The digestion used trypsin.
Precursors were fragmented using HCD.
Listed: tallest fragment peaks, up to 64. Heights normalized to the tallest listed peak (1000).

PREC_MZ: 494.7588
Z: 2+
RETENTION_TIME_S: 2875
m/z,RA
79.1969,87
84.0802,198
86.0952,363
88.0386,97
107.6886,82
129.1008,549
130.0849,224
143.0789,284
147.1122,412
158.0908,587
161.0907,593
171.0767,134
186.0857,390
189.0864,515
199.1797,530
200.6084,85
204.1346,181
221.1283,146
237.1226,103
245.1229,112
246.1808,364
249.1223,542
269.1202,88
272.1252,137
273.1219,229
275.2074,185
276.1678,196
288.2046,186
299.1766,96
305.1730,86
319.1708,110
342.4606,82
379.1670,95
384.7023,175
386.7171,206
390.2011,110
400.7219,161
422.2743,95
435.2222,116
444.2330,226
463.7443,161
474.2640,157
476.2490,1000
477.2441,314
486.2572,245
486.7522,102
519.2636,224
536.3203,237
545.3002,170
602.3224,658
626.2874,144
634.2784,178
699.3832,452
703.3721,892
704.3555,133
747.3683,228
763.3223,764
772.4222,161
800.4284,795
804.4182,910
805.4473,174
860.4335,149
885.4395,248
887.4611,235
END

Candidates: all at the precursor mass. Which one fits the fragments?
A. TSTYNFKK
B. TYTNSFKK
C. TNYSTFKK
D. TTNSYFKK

A
Series b and y, matched ions: 10 for A, 5 for B, 6 for C and 5 for D.

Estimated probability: 99%
Peak labels:
y1: 147.1122
y2: 275.2074
y3: 422.2743
y4: 536.3203
y5: 699.3832
y6: 800.4284
y6^2: 400.7219
y7: 887.4611
y7^2: 444.2330
b2: 189.0864
y1-18: 129.1008
y1-17: 130.0849
y7-18^2: 435.2222
b2-18: 171.0767
b3-18: 272.1252
a2: 161.0907
immonium K-17: 84.0802
Probable co-eluting peptide: NATTGAGELR, charge 2, m/z 495.25; its peaks: b2 186.0857, y2 288.2046, y4 474.2640, y5 545.3002, y6 602.3224, y7 703.3721, y8 804.4182